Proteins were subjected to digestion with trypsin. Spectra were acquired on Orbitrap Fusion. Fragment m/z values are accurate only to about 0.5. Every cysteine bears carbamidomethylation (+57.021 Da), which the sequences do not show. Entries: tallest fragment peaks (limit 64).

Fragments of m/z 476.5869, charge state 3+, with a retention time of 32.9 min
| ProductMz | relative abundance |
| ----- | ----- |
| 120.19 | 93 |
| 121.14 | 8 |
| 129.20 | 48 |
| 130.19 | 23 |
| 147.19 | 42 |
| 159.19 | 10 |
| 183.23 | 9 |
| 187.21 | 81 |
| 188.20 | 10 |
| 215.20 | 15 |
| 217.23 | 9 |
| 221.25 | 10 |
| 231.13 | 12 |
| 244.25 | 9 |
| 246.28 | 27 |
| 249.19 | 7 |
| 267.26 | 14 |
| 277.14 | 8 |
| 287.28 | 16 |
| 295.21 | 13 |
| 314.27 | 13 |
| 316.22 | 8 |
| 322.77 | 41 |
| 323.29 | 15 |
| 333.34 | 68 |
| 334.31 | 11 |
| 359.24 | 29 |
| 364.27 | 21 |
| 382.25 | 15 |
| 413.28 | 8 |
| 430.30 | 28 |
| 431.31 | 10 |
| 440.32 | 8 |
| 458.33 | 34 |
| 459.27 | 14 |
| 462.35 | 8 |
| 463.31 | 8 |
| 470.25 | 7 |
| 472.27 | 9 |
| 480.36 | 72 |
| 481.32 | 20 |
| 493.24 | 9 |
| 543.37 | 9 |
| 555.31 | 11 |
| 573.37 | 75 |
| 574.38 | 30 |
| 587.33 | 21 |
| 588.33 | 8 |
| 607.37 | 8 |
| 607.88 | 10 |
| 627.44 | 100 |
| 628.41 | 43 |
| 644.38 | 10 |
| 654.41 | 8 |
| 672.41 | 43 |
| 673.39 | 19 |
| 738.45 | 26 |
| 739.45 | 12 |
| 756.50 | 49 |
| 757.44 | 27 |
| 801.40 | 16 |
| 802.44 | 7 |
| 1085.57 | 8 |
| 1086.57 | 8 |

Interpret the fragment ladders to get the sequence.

Charge 3+ and m/z 476.5869 put the neutral mass of the precursor at 1426.739 Da.

y ladder (C-terminus first), start = water + proton (19.018):
y1 147.19: +128.17 = K/Q
y2 246.28: +99.09 = V
y3 333.34: +87.06 = S
y4 480.36: +147.02 = F
y5 627.44: +147.08 = F
y6 756.50: +129.06 = E
y 1085.57: +329.07 = a stretch of undetermined residues
From the end of the y ladder to the whole peptide (MH+): 342.18 = maybe R + W; order not shown

Series: b; read from: N-terminus; start: a proton (1.007):
b2 215.20: +214.19 = maybe D + V, or L/I + T; order not shown
b4 458.33: +243.13 = maybe D + K/Q, or E + N, or G + W, or R + S; order not shown
b5 573.37: +115.04 = D
b6 672.41: +99.04 = V
b7 801.40: +128.99 = E

From b 215.20, y 1085.57 and the neutral mass: 127.98 = K/Q
From b 458.33, y 1085.57 and the neutral mass: 115.15 = D

Putting the steps together: [gap 214.19](K/Q)DDVEFFSV(K/Q). This is not a full sequence.

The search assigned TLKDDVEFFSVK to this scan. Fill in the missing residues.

TL accounts for the 214.19 gap (calc. 214.132).
Whole peptide: calculated 1426.734 Da, measured 1426.739.

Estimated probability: 0.99
Peak annotations: 120.19 immonium F | 129.20 y1-H2O | 147.19 y1 | 187.21 a2 | 215.20 b2 | 246.28 y2 | 287.28 b5++ | 314.27 y5++ | 316.22 y3-NH3 | 333.34 y3 | 430.30 a4 | 440.32 b4-H2O | 458.33 b4 | 459.27 b4 M+1 | 462.35 y4-H2O | 463.31 y4-NH3 | 480.36 y4 | 481.32 y4 M+1 | 543.37 y9++ | 555.31 b5-H2O | 573.37 b5 | 574.38 b5 M+1 | 607.37 y10++ | 627.44 y5 | 628.41 y5 M+1 | 654.41 b6-H2O | 672.41 b6 | 673.39 b6 M+1 | 738.45 y6-H2O | 739.45 y6-H2O M+1 | 756.50 y6 | 757.44 y6 M+1 | 801.40 b7 | 802.44 b7 M+1 | 1085.57 y9